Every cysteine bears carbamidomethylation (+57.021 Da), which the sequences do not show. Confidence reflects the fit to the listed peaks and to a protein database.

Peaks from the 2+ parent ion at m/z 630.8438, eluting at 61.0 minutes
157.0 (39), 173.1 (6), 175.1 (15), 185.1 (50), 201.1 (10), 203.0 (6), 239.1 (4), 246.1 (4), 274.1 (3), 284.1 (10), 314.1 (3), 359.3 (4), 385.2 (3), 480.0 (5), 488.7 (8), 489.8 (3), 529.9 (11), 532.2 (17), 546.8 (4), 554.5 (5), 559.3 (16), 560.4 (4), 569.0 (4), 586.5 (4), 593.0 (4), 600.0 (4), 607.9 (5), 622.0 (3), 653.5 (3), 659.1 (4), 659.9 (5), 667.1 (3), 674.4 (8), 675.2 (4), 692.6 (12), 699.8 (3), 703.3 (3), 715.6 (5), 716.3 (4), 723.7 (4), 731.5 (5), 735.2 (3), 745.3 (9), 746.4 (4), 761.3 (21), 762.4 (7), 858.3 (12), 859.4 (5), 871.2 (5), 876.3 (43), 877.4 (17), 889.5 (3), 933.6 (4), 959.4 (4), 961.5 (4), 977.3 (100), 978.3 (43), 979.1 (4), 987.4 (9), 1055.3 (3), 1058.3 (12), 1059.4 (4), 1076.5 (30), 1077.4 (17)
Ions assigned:
y9	977.3
b2	185.1
y9 13C	978.3
y8	876.3
a2	157.0
y10	1076.5
y7	761.3
y10 13C	1077.4
y8 13C	877.4
y5	559.3
y1	175.1
y8-H2O	858.3
y10-H2O++	529.9
b3	284.1
y6	674.4
y7 13C	762.4
y2	246.1
y5 13C	560.4
y3	359.3
y6 13C	675.2
y9-H2O	959.4
b4	385.2
Interpretation: ALVTDSDSLIAR
Probability correct: 0.99
Monoisotopic mass: 1259.6721 Da; Precursor error: +0.7 ppm; Cleavages seen: 9 of 11; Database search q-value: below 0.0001; Protein: Chaperone protein ClpB (clpB, D6GPV1); Taxon: Filifactor alocis; Order not fixed by the main ion series: A1-L2, S8-L9

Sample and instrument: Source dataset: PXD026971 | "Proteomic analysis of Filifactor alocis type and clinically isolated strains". The material is from Filifactor alocis. Experimental condition: material: cells; medium: fastidious anaerobe agar; time: 3 days; extract: tryptic digest (PreOmics iST). Proteins were digested with trypsin. Acquisition details: instrument Orbitrap Fusion, fragmentation HCD. MS2 resolution: low (0.5 m/z tolerance).